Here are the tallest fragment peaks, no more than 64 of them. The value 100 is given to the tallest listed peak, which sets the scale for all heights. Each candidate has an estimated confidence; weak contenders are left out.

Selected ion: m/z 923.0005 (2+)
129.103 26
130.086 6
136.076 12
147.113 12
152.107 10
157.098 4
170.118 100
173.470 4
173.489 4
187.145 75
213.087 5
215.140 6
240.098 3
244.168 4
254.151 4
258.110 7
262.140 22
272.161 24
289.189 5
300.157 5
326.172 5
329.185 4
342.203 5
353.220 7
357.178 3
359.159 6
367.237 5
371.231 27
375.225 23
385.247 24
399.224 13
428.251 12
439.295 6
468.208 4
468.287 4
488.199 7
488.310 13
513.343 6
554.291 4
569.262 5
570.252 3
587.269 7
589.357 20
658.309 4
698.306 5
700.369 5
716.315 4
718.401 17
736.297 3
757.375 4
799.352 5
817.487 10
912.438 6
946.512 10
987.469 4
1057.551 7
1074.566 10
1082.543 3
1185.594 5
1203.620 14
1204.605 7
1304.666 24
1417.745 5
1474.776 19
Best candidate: GVK(hib)GLTEQEVETILDK (prob. 0.90)
Mods: hydroxyisobutyrylation on K3
Error: +4.6 ppm
Residues whose order the peaks leave open: G1-V2, E9-V10
Matched peaks:
b3	371.231
a2	129.103
y11	1304.666
int. K(hib)GL	385.247
int. GLT	272.161
y3	375.225
y2	262.140
y5	589.357
y13	1474.776
y6	718.401
y10	1203.620
y4	488.310
y1	147.113
b4	428.251
y9	1074.566
y8	946.512
b3-H2O	353.220
int. TEQE	488.199
y9-NH3	1057.551
int. TEQ	359.159
y1-NH3	130.086
y12	1417.745
y10-H2O	1185.594
y12-H2O(2+)	700.369
int. ILD	342.203
int. GLT-H2O	254.151
b2	157.098
int. QEV	357.178

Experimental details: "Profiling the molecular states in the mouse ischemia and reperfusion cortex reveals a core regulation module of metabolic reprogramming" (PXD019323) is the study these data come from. Species: Mus musculus. Proteins were digested with trypsin. MS instrument: Q Exactive Plus | fragmentation: HCD.